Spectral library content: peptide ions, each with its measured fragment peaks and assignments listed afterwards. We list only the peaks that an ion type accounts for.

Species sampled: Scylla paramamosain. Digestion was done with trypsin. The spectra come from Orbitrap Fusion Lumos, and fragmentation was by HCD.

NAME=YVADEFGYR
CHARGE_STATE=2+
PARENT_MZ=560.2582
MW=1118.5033
M/Z	Relative	label
102.06	7.5	Imm-E
120.08	39.6	Imm-F
136.08	100.0	Imm-Y
158.09	9.8	y(1)-NH3
175.12	37.1	y(1)
187.07	7.3	int(AD)
221.09	5.1	int(GY)
235.14	42.7	a(2)
263.14	8.9	b(2)
316.11	4.6	int(ADE)
321.16	8.6	y(2)-NH3
338.18	8.3	y(2)
378.18	6.2	y(3)-NH3
395.20	8.4	y(3)
542.27	15.4	y(4)
671.31	26.2	y(5)
786.34	10.3	y(6)
857.38	54.6	y(7)
956.45	8.1	y(8)
END
Confidence in the match: 0.99

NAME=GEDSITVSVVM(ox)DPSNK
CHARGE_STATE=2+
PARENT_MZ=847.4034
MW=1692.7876
M/Z	Relative	label
102.06	6.8	Imm-E
129.10	24.1	y(1)-H2O
147.11	6.6	y(1)
159.08	23.0	a(2)
187.07	36.5	b(2)
244.13	8.2	y(2)-NH3
261.16	18.4	y(2)
268.17	6.0	int(VSV-H2O)
270.14	12.7	int(TVS-H2O)
281.12	5.9	int(PSN-H2O)
286.18	9.5	int(VSV)
288.16	7.0	int(TVS)
299.14	8.3	int(PSN)
300.12	9.8	int(DPS)
302.10	12.4	b(3)
348.19	14.5	y(3)
362.14	13.8	int(VM(ox)D)
371.12	22.4	b(4)-H2O
389.13	11.8	b(4)
427.23	12.3	y(4)-H2O
428.21	17.3	y(4)-NH3
445.24	100.0	y(4)
560.27	10.9	y(5)
643.30	9.7	y(6)-CH4SO
707.30	6.9	y(6)
742.37	7.7	y(7)-CH4SO
806.37	6.1	y(7)
928.47	14.7	y(9)-CH4SO
1027.54	7.6	y(10)-CH4SO
1128.59	8.9	y(11)-CH4SO
END
Confidence in the match: 0.99

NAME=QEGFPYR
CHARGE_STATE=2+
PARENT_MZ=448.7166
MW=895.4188
M/Z	Relative	label
101.07	6.9	a(1)
102.06	4.4	Imm-E
112.09	3.8	Imm-R-NH3
120.08	89.0	Imm-F
136.08	14.6	Imm-Y
157.11	3.3	y(1)-H2O
158.09	9.0	y(1)-NH3
175.12	64.0	y(1)
230.11	7.2	a(2)
233.13	18.9	int(PY-CO)
240.10	11.9	b(2)-H2O
241.08	19.1	b(2)-NH3
258.11	2.9	b(2)
261.12	11.6	int(PY)
297.12	7.8	b(3)-H2O
298.10	3.1	b(3)-NH3
321.16	15.7	y(2)-NH3
338.18	18.8	y(2)
417.22	4.4	y(3)-H2O
418.21	38.7	y(3)-NH3
435.23	100.0	y(3)
439.71	11.6	parent-H2O++
444.19	16.6	b(4)-H2O
541.24	2.2	b(5)-H2O
565.28	2.1	y(4)-NH3
582.30	8.4	y(4)
622.30	2.2	y(5)-NH3
639.32	69.0	y(5)
750.36	6.8	y(6)-H2O
768.37	13.2	y(6)
END
Confidence in the match: 0.99